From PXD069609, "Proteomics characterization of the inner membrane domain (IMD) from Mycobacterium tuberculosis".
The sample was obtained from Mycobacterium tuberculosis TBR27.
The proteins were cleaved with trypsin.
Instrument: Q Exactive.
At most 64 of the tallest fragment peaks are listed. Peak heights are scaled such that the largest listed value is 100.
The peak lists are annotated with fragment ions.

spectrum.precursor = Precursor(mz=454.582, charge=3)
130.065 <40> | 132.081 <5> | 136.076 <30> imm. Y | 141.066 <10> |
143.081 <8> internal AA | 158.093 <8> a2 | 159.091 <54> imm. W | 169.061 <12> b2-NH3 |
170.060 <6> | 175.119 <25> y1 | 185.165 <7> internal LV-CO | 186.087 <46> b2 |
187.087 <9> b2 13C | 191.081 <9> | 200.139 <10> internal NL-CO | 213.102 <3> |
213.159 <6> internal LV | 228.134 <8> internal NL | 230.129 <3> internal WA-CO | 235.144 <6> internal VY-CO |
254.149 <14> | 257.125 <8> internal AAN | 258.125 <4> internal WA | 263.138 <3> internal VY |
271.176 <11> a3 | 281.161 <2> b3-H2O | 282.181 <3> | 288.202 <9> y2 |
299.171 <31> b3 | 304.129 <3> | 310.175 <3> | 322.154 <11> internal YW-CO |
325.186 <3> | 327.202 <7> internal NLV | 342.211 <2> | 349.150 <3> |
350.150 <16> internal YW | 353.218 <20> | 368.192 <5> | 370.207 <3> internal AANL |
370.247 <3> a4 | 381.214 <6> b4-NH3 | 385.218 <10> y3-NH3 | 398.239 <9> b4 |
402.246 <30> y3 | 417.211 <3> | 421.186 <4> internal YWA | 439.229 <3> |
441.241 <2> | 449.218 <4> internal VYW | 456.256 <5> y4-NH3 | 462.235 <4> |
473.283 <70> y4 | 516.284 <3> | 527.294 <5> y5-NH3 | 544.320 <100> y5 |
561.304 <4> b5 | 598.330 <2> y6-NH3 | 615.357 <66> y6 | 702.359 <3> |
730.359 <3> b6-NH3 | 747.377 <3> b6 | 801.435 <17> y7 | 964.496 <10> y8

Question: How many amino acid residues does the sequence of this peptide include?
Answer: Residue count: 12.

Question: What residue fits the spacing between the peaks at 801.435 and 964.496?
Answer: Gap of 163.061 observed, consistent with residue mass 163.063 for tyrosine (Y).

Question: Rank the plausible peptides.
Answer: ANLVYWAAANLR, 99%

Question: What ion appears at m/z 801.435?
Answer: Peak m/z 801.435 -> y7: the last 7 residues (WAAANLR), charge 1+.

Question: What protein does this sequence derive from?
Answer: Transcriptional regulatory protein (ERS007679_02111, A0A655I657), residues 59 to 70; number of other genes with the same peptide: 4.

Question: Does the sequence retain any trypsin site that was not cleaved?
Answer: Count: 0.